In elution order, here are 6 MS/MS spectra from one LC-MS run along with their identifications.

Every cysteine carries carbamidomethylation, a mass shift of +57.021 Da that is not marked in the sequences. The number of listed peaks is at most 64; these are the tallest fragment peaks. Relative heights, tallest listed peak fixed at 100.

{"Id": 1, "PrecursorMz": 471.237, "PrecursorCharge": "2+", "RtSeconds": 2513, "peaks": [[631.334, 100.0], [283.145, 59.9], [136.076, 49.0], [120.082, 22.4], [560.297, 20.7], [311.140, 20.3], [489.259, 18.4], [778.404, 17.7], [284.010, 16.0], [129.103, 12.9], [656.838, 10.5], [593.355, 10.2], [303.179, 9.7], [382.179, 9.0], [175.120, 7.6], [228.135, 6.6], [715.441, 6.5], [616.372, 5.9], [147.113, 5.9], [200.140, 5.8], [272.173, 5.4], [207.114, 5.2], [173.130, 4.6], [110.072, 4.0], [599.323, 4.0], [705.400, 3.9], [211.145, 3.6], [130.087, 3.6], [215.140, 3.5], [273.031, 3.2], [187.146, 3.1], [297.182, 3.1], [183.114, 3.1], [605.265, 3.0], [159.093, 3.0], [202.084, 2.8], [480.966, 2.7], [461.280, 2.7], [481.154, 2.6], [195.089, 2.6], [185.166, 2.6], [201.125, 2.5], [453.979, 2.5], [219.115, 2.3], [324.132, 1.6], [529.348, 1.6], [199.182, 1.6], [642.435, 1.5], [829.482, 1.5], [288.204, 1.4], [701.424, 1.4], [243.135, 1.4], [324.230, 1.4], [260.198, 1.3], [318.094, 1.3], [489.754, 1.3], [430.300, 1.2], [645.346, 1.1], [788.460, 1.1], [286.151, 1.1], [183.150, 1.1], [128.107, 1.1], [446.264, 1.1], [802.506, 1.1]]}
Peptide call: YFAAWGAR, near certain, 99%
Bond coverage: 6 of 7
Fragment assignments:
y(1)	175.120
y(3)	303.179
y(4)	489.259
y(5)	560.297
y(6)	631.334
y(7)	778.404
b(2)	311.140
b(3)	382.179
y(3)-NH3	286.151
a(2)	283.145
internal FA	219.115
immonium F	120.082
immonium Y	136.076
immonium W	159.093

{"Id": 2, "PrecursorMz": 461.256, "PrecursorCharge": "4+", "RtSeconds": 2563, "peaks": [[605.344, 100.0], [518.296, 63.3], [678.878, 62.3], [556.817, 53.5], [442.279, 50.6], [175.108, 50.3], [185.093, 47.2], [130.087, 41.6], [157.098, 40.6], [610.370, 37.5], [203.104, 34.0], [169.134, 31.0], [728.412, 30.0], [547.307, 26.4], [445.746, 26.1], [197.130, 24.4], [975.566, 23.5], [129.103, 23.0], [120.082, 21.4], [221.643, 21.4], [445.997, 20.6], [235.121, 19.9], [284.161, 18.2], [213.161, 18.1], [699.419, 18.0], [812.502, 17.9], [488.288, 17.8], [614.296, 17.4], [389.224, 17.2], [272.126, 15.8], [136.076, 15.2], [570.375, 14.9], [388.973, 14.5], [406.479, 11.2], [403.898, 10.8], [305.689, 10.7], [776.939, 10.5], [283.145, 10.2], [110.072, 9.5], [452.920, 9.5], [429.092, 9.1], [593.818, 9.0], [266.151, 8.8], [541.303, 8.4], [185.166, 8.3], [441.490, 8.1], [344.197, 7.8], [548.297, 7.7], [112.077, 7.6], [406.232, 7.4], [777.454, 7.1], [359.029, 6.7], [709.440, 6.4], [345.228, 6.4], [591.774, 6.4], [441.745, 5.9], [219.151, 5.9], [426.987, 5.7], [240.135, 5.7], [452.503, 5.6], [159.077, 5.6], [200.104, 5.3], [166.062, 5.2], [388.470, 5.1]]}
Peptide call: TTSPVFPHYIEKPLGR, near certain, 99%
Bond coverage: 12 of 15
Fragment assignments:
y(3)	345.228
y(4)	442.279
y(4)^2	221.643
y(5)	570.375
y(6)	699.419
y(7)	812.502
y(8)	975.566
y(8)^2	488.288
y(9)^2	556.817
y(10)^2	605.344
y(10)^3	403.898
y(11)^2	678.878
y(11)^3	452.920
y(12)^2	728.412
y(13)^2	776.939
y(13)^3	518.296
y(13)^4	388.973
y(14)^3	547.307
b(2)	203.104
b(2)-H2O	185.093
b(3)-H2O	272.126
a(2)	175.108
internal PV-CO	169.134
internal PV	197.130
internal PH	235.121
internal SPV-H2O	266.151
internal SPV	284.161
internal PVF	344.197
immonium H	110.072
immonium F	120.082
immonium Y	136.076
y(13)^4 isotope	389.224

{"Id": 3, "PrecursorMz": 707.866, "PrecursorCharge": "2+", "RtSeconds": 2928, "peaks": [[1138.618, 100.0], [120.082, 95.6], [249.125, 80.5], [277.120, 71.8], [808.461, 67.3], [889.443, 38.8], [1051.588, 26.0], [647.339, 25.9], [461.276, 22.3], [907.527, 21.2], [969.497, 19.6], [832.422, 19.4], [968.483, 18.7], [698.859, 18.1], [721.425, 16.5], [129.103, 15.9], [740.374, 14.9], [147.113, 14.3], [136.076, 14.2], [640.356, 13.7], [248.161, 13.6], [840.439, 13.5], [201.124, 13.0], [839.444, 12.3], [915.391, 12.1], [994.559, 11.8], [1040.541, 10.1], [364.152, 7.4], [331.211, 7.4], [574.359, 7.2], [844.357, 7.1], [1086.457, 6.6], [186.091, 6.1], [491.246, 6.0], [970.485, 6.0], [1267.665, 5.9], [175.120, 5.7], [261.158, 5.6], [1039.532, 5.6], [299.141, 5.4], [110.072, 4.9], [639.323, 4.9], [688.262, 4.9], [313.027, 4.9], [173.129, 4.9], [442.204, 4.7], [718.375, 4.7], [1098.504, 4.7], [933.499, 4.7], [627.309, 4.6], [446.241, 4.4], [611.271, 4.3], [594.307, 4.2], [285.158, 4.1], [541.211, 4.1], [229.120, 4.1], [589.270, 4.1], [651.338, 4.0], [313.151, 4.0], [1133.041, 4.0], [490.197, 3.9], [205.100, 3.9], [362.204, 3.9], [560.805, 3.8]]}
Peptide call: FESGSVSFLNVTK, near certain, 99%
Bond coverage: 11 of 12
Fragment assignments:
y(1)	147.113
y(2)	248.161
y(4)	461.276
y(5)	574.359
y(6)	721.425
y(7)	808.461
y(8)	907.527
y(9)	994.559
y(10)	1051.588
y(11)	1138.618
y(12)	1267.665
b(2)	277.120
b(3)	364.152
y(1)-H2O	129.103
y(11)-H2O^2	560.805
b(5)-H2O	490.197
b(6)-H2O	589.270
a(2)	249.125
prec-H2O^2	698.859
internal VT-CO	173.129
internal VT	201.124
immonium F	120.082

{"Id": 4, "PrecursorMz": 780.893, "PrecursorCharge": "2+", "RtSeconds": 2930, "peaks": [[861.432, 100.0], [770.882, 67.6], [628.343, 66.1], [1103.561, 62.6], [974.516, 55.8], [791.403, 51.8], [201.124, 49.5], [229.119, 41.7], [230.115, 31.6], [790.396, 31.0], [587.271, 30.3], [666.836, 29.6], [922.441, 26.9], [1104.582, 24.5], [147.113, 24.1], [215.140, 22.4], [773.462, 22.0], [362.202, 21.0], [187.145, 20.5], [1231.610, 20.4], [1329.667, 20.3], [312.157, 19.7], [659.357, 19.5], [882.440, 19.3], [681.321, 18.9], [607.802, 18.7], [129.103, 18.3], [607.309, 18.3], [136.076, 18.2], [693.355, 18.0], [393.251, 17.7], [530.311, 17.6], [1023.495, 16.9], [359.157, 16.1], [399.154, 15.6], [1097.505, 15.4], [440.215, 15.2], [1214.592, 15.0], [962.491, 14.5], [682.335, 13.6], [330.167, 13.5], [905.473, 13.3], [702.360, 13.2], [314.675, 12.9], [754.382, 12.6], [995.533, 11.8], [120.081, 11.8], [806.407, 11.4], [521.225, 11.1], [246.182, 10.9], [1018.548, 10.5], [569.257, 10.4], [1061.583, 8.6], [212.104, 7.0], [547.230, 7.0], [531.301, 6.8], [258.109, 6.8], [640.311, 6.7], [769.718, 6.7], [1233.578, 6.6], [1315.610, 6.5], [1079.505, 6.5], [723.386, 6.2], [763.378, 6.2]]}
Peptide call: DLTQEIAMEHFVK, near certain, 99%
Bond coverage: 12 of 12 | Protein: A-kinase anchor protein 8-like (AKAP8L, Q9ULX6)
Fragment assignments:
y(1)	147.113
y(2)	246.182
y(3)	393.251
y(4)	530.311
y(5)	659.357
y(6)	790.396
y(7)	861.432
y(8)	974.516
y(9)	1103.561
y(10)	1231.610
y(11)^2	666.836
y(12)^2	723.386
b(2)	229.119
b(3)	330.167
b(5)	587.271
b(11)	1315.610
y(1)-H2O	129.103
y(10)-NH3	1214.592
y(10)-H2O^2	607.309
y(10)-NH3^2	607.802
b(3)-H2O	312.157
b(4)-H2O	440.215
b(5)-H2O	569.257
a(2)	201.124
internal LT-CO	187.145
internal TQ-H2O	212.104
internal LT	215.140
internal TQ	230.115
internal QE	258.109
internal TQE	359.157
immonium F	120.081

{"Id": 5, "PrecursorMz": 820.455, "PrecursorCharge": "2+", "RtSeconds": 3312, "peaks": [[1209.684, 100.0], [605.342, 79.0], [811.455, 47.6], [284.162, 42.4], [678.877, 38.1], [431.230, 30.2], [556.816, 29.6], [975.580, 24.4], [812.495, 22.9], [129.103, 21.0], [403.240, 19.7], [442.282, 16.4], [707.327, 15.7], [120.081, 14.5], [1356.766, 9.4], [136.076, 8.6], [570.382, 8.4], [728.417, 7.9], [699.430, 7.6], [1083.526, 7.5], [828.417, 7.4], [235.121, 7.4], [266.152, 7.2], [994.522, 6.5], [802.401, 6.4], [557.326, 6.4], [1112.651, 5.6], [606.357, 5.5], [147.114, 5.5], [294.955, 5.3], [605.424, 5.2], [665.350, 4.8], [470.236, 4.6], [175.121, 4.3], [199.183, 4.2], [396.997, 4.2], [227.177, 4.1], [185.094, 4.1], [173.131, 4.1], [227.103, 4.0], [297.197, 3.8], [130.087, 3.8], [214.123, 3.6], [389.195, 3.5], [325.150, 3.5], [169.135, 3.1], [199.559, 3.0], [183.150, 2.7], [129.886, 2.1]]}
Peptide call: SPVFPHYIEKPLGR, near certain, 99%
Bond coverage: 10 of 13
Fragment assignments:
y(1)	175.121
y(4)	442.282
y(5)	570.382
y(6)	699.430
y(7)	812.495
y(8)	975.580
y(9)	1112.651
y(9)^2	556.816
y(10)	1209.684
y(10)^2	605.342
y(11)	1356.766
y(11)^2	678.877
y(12)^2	728.417
b(2)	185.094
b(3)	284.162
b(4)	431.230
b(6)	665.350
b(7)	828.417
b(3)-H2O	266.152
a(4)	403.240
prec-H2O^2	811.455
internal PH	235.121
immonium F	120.081
immonium Y	136.076

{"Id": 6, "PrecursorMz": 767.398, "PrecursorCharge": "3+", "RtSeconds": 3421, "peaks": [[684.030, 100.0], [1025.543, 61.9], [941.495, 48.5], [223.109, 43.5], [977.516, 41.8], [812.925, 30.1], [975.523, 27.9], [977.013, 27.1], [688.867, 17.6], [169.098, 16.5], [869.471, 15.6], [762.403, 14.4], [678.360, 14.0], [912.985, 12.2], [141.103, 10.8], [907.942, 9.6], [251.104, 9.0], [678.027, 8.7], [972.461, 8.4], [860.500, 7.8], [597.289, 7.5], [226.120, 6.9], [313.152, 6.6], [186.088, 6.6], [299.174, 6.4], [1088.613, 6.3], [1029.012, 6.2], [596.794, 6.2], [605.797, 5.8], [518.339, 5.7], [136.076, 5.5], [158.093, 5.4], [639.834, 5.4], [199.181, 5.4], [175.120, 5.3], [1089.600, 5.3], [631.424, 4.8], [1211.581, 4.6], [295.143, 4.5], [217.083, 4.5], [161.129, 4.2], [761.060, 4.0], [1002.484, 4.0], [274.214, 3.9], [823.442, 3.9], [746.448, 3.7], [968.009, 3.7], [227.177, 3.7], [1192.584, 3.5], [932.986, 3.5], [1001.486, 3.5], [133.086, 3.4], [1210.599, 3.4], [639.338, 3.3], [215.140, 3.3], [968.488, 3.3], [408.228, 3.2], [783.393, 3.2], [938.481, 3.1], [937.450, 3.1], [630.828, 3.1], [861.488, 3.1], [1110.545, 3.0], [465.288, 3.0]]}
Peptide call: SYPAGSLTFPVRPFFYTGHR, very likely, 90%
Bond coverage: 9 of 19
Fragment assignments:
y(1)	175.120
y(11)^2	688.867
y(12)^2	762.403
y(13)^2	812.925
y(14)^2	869.471
y(15)^2	912.985
y(16)^2	941.495
y(17)^2	977.013
y(18)^2	1025.543
y(18)^3	684.030
b(2)	251.104
y(1)-NH3	158.093
y(16)-NH3^2	932.986
y(17)-H2O^2	968.009
b(13)-H2O^2	678.360
a(2)	223.109
internal PA-CO	141.103
internal PA	169.098
internal LT	215.140
internal PAG	226.120
internal FF	295.143
internal PAGS	313.152
immonium Y	136.076
y(17)^2 isotope	977.516

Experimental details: Source species: Homo sapiens. The data were collected using HCD fragmentation.